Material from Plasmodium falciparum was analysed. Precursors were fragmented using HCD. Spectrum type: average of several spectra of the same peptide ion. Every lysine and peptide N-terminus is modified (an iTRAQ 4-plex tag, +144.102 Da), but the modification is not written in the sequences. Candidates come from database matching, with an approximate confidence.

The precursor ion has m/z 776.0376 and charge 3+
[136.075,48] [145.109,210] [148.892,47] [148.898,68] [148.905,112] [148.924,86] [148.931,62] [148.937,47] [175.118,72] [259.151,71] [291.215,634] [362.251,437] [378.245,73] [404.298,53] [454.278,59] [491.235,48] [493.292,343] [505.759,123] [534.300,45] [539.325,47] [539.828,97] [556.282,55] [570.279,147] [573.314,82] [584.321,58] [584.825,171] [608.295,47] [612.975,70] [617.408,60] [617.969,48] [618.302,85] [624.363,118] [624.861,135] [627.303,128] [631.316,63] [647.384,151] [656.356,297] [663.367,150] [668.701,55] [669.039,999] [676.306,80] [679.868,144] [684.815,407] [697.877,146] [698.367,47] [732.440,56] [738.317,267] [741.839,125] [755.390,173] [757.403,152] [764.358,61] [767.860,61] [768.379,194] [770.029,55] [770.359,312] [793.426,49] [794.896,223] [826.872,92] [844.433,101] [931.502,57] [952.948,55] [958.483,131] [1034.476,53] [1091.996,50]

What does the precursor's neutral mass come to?
Computed: 2325.091 Da. Method: (m/z − 1.00728) × 3.

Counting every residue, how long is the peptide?
Number of residues: 16.

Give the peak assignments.
y1 (291.215), y2 (362.251), y3 (493.292), y4 (656.356), y5 (757.403), y6 (844.433), y7 (958.483), y11^2 (794.896), y14^2 (952.948), y15^2 (1034.476), b1 (259.151), b5 (738.317), b6^2 (505.759), b7^2 (570.279), b8^2 (627.303), b9^2 (684.815), b10^2 (741.839), b3-18 (491.235), b8-18^2 (618.302), b9-17^2 (676.306), b12-18^2 (826.872), prec-18^3 (770.029), prec-17^3 (770.359), int. NDKE (631.316), imm. Y (136.075), whole tag (145.109)

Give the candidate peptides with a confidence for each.
NYSNDKENDNSTYMAK
ID confidence: very strong, 99%